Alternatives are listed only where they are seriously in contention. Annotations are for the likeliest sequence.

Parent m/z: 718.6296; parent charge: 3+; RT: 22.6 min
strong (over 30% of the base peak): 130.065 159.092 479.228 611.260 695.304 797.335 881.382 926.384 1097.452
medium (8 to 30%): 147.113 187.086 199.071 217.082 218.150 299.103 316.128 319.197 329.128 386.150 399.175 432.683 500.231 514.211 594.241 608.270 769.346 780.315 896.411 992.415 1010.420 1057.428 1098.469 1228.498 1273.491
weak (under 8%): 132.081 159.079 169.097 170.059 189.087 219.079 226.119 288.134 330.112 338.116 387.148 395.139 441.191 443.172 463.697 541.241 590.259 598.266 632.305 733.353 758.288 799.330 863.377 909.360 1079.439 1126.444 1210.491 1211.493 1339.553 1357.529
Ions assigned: y1 (147.113) | y2 (218.150) | y3 (319.197) | y4 (479.228) | y5 (608.270) | y6 (695.304) | y7 (881.382) | y7²⁺ (441.191) | y8 (1010.420) | y9 (1097.452) | y10 (1228.498) | y11 (1357.529) | b2 (169.097) | b3 (329.128) | b4 (386.150) | b6 (611.260) | b7 (797.335) | b8 (926.384) | b9 (1057.428) | b11 (1273.491) | y5-H2O (590.259) | y7-H2O (863.377) | y7-NH3²⁺ (432.683) | y8-H2O (992.415) | y9-H2O (1079.439) | y10-H2O (1210.491) | b6-NH3 (594.241) | b7-NH3 (780.315) | b8-NH3 (909.360) | b10-H2O (1126.444) | a7 (769.346) | int(SE-CO) (189.087) | int(SE-H2O) (199.071) | int(SE) (217.082) | int(MS) (219.079) | int(PQ) (226.119) | int(WE-CO) (288.134) | int(WE) (316.128) | int(C(+57.02)GPQ) (443.172) | int(PQWE) (541.241) | imm W (159.092) | y10-H2O M+1 (1211.493)
Sequence: PAC(+57.02)GPQWEMSEWSEC(+57.02)TAK, high, 99%
Modified residues: carbamidomethylation on C3 and carbamidomethylation on C15
Elemental formula: C91H132N24O31S3
Precursor mass error: +0.8 ppm
Matched intensity: 82%
Bonds covered: 15 of 17
Taxon: Mus musculus
Observed mass: 2152.867 Da

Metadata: Source organism: Mus musculus. Sample conditions: strain: HEK293T (expression host); material: purified recombinant ADAMTSL2-Myc-6xHis protein. For digestion, trypsin was used. MS2 spectra: HCD, acquired on Q Exactive.